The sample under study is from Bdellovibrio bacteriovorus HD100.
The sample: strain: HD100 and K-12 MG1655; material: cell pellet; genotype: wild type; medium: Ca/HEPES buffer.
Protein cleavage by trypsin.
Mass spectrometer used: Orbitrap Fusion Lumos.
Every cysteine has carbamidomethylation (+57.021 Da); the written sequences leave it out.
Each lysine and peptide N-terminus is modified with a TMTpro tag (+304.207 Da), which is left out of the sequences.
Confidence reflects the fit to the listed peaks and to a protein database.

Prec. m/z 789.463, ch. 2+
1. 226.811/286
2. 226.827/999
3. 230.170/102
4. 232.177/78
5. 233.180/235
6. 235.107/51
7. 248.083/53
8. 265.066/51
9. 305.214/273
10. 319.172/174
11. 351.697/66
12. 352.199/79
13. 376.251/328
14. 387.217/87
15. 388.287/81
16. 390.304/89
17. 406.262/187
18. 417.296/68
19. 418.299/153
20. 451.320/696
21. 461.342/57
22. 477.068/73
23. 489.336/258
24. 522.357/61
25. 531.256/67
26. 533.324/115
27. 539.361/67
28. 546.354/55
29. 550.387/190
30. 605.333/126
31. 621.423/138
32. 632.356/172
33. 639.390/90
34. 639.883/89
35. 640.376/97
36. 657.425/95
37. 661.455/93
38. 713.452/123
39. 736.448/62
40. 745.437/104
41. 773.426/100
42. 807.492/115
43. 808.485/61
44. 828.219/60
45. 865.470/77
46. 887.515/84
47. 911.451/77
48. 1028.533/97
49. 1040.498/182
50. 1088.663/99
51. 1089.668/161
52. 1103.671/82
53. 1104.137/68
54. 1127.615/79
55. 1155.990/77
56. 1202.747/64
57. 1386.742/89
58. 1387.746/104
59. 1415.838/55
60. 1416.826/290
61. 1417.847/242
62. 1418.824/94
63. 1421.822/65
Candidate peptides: {"IDFNAYVK": 0.95}
Modifications: only the fixed ones; Molecular formula: C62[13C]14H118N12[15N]4O19; Calculated monoisotopic mass: 1576.9110 Da; Intensity explained: 22%; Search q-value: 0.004; Protein's organism: Bdellovibrio bacteriovorus; Order not shown by the fragments: F3-A5
Fragment matches: y1 = 451.320, intact tag = 305.214, y2 = 550.387, b1 = 418.299, y3 = 713.452, b2 = 533.324, b6 = 1028.533, a1 = 390.304, b7 = 1127.615, b5 = 865.470